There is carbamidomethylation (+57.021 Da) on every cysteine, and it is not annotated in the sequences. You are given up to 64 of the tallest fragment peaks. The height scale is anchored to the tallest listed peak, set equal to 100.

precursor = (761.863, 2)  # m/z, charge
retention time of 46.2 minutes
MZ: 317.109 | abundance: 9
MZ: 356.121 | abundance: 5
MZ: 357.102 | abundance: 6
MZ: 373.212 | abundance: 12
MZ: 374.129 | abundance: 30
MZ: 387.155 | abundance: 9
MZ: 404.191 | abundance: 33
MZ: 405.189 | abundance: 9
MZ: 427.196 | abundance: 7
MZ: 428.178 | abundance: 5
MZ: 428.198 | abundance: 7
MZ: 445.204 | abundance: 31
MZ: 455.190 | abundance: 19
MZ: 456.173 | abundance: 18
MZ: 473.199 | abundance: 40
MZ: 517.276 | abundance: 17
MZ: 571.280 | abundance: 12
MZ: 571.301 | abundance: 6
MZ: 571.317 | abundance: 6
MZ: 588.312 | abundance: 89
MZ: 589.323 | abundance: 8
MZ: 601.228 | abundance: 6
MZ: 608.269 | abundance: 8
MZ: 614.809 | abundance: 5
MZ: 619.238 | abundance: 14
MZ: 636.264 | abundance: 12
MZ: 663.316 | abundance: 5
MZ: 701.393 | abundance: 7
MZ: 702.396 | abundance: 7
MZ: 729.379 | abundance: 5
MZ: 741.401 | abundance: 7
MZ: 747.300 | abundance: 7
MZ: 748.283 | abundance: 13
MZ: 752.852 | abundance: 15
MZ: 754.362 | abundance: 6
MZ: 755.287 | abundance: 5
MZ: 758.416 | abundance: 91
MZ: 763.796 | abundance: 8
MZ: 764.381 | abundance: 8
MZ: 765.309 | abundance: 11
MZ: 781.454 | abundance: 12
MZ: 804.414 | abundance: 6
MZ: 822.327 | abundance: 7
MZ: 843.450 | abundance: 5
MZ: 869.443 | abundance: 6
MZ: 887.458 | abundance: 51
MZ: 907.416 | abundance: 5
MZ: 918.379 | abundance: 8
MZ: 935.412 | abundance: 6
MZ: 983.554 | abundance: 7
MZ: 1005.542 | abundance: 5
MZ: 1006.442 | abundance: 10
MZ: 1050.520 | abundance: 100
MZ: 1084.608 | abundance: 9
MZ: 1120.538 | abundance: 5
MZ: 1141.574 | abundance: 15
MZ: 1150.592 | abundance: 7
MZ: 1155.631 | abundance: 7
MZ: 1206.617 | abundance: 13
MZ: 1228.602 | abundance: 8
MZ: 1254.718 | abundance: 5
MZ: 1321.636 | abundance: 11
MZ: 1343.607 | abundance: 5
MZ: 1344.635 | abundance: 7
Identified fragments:
317.109 → b3
356.121 → b4-H2O
357.102 → b4-NH3
374.129 → b4
404.191 → y4
445.204 → a5
455.190 → b5-H2O
456.173 → b5-NH3
473.199 → b5
517.276 → y5
571.280 → y6-NH3
588.312 → y6
608.269 → a6
619.238 → b6-NH3
636.264 → b6
701.393 → y7
741.401 → y8-NH3
747.300 → b7-H2O
748.283 → b7-NH3
752.852 → parent-H2O(2+)
758.416 → y8
765.309 → b7
822.327 → b8
869.443 → y9-H2O
887.458 → y9
907.416 → a9
918.379 → b9-NH3
935.412 → b9
1006.442 → b10
1050.520 → y10
1206.617 → y12
1321.636 → y13
Peptide call: NSDGVYEGIAIGGDR (confidence 0.99)
Mods: none; Elemental formula: C63H99N19O25; Monoisotopic mass: 1521.7059 Da; Intensity explained: 76%; Bond coverage: 10 of 14; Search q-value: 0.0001; Neutral mass: 1521.711 Da; Residues the ladder does not order: N1-S2, G12-R15

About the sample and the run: The sample was obtained from Adineta vaga. The peptides come from proteins digested with trypsin. Mass spectrometer used: timsTOF Pro.